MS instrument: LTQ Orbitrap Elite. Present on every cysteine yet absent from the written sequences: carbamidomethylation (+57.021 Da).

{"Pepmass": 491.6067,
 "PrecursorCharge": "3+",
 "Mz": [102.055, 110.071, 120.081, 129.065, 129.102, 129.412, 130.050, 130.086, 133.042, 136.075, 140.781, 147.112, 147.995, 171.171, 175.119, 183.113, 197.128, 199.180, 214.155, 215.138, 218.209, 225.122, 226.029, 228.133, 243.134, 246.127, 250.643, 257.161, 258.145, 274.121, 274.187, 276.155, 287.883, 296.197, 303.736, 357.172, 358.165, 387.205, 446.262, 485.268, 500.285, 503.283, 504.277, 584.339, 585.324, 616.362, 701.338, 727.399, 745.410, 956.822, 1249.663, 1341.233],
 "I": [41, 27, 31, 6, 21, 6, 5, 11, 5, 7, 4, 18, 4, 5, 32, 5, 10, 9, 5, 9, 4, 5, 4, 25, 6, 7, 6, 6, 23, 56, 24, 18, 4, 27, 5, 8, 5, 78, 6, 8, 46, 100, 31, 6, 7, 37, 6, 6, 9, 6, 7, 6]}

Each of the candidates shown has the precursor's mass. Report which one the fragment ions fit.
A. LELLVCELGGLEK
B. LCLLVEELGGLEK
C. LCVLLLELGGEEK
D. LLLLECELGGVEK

Answer: B
Match counts for b and y ions: 7 for A, 9 for B, 3 for C and 2 for D.

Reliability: 99%
Fragment matches: 147.112 -> y1, 276.155 -> y2, 446.262 -> y4, 503.283 -> y5, 616.362 -> y6, 745.410 -> y7, 274.121 -> b2, 387.205 -> b3, 500.285 -> b4, 129.102 -> y1-H2O, 130.086 -> y1-NH3, 258.145 -> y2-H2O, 485.268 -> y5-H2O, 243.134 -> y5-H2O++, 727.399 -> y7-H2O, 246.127 -> a2, 228.133 -> int(LGG), 357.172 -> int(ELGG), 358.165 -> int(VEE), 102.055 -> imm E, 133.042 -> imm C(cam), 504.277 -> y5 isotope